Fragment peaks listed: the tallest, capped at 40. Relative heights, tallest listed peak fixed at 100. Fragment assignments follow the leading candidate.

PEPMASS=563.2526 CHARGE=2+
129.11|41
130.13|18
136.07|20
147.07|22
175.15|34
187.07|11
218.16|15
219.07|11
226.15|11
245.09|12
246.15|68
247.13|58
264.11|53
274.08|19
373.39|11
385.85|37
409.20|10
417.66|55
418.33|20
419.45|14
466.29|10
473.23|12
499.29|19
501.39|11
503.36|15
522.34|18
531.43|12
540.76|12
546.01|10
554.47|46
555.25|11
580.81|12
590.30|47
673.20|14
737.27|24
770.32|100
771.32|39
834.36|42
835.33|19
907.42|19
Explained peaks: 175.15 (y1 +R), 246.15 (y2 +A), 503.36 (y4 +QE), 590.30 (y5 +S), 737.27 (y6 +M[+15.9949]), 834.36 (y7 +P), 417.66 (y7++), 499.29 (y8++ +Y), 274.08 (b2-H2O), 264.11 (a2), 554.47 (parent-H2O++), 136.07 (Imm-Y), 835.33 (y7 isotope)
Call: QYPM[+15.9949]SQEAR [99%]
Formula: C46H72N14O17S | Monoisotopic mass: 1124.4921 Da | Share of listed intensity explained: 45% | Neutral mass: 1124.491 Da

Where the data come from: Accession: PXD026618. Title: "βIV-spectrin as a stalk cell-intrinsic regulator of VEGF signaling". The sample was prepared from Mus musculus. Conditions of this sample: material: endothelial cells. Spectra from Orbitrap Fusion Lumos. Fragment m/z values are accurate only to about 0.5.